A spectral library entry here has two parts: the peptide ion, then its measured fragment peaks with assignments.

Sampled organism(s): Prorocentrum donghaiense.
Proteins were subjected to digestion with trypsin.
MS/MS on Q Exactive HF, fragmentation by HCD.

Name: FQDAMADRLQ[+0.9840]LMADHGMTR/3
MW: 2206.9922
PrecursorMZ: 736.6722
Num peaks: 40
101.071 5 immonium Q
103.055 3
104.053 5 immonium M
110.071 7 immonium H
120.081 100 immonium F
129.102 3
136.076 5
148.060 7
159.112 6
165.102 37
175.119 7 y1
186.091 1
187.108 3
203.085 2 internal AM
242.081 3
244.092 4 internal QD
247.127 5
259.107 8 b2-NH3
276.134 13 b2
311.171 2
374.134 2 b3-NH3
391.162 8 b3
464.226 8 y4
601.287 33 y5
716.316 4 y6
785.352 6
787.354 6 y7
898.429 5
902.383 1
918.398 4 y8
966.939 4 b17^2+
1026.490 6
1031.475 4 y9
1146.541 2
1177.525 2 b10
1208.589 2
1209.583 3
1217.559 3
1332.589 7
1333.611 4
Confidence: probable

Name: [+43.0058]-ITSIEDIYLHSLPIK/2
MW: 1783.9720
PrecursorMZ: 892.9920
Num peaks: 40
110.071 8 immonium H
120.081 13
129.102 95 a1
130.086 9 y1-NH3
136.076 8 immonium Y
147.113 45 y1
157.097 84 b1
173.128 20 internal SI-CO
183.149 22
189.087 7 internal TS
197.127 6
201.122 9 internal SI
215.140 8
225.098 7 internal HS
240.133 24 b2-H2O
258.144 26 b2
284.160 20
304.380 37
309.155 69
327.166 100 b3-H2O
338.182 6 internal LHS
345.176 20 b3
357.250 58 y3
358.161 9 internal IED
440.252 37 b4-H2O
445.191 8 internal SIED
470.327 7 y4
546.235 21
557.362 25 y5
596.307 9
614.324 11
694.427 30 y6
807.504 12 y7
953.474 11
970.564 28 y8
1083.642 11 y9
1198.674 25 y10
1327.726 47 y11
1440.809 8 y12
1527.844 8 y13
Confidence: probable